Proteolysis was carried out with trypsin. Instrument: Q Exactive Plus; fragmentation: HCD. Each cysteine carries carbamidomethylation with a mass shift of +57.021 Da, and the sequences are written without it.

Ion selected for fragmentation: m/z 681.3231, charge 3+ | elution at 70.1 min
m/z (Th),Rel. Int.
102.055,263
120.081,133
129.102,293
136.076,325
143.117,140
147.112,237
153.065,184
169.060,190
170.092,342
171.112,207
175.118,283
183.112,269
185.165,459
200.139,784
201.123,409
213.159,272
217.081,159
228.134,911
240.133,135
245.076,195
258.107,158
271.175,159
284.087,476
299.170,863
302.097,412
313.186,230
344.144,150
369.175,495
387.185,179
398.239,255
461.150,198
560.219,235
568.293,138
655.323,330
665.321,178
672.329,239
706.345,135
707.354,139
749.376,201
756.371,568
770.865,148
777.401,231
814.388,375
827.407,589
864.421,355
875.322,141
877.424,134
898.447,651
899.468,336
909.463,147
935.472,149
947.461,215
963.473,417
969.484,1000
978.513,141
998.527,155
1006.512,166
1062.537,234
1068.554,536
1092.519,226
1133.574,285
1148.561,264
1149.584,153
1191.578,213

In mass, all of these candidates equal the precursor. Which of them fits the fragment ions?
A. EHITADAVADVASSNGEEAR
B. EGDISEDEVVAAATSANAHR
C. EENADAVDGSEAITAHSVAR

The answer is EGDISEDEVVAAATSANAHR, option B. Ion types: b and y; matched: 1 for A, 13 for B and 1 for C.

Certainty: fairly high, 90%
Peak identities: 969.484 -> y10, 898.447 -> y9, 827.407 -> y8, 756.371 -> y7, 1068.554 -> y11, 284.087 -> b3-H2O, 302.097 -> b3, 814.388 -> y16++, 655.323 -> y6, 175.118 -> y1, 102.055 -> a1, 313.186 -> VAAA internal, 461.150 -> SEDE internal, 169.060 -> b2-H2O, 344.144 -> DEV internal, 770.865 -> y15++, 875.322 -> b8, 568.293 -> y5, 706.345 -> y14++